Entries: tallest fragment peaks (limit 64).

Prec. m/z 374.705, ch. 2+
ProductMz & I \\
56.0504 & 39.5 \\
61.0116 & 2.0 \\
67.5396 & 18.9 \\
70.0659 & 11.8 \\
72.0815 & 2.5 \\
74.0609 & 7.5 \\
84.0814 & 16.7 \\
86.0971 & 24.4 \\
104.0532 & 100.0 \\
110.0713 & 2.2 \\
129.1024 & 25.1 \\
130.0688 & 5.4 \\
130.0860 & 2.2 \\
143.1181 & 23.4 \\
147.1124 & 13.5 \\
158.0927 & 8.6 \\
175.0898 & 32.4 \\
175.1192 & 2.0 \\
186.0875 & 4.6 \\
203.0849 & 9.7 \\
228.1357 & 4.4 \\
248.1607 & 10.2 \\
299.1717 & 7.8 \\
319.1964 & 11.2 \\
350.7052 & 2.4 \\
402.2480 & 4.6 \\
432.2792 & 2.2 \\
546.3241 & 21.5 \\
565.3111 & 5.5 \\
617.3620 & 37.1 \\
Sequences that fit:
#1 MANLATK | 99%
PTMs: none | Molecular formula: C31H57N9O10S | Calculated mass: 747.3949 Da | Matched intensity: 74% | From protein: 7-cyano-7-deazaguanine synthase (queC, Q88NI3) | Protein positions: 144-150 | Order not shown by the fragments: none
Peak annotations:
  74.06 imm. T
  84.08 imm. K-NH3
  86.10 imm. L/I
  104.05 imm. M
  129.10 y1-H2O
  130.09 y1-NH3
  147.11 y1
  158.09 int(AN-CO)
  175.09 a2
  186.09 int(AN)
  203.08 b2
  228.14 int(NL)
  248.16 y2
  299.17 int(ANL)
  319.20 y3
  432.28 y4
  546.32 y5
  617.36 y6

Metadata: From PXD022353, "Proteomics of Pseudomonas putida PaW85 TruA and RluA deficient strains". Biological source: Pseudomonas putida KT2440. Recorded for this sample: strain: PaW85 (KT2440 isogenic); material: whole cells; genotype: wild type; medium: M9 glucose + casamino acids; time: mid-log phase. Proteins were proteolysed with trypsin. MS/MS acquired on LTQ Orbitrap XL.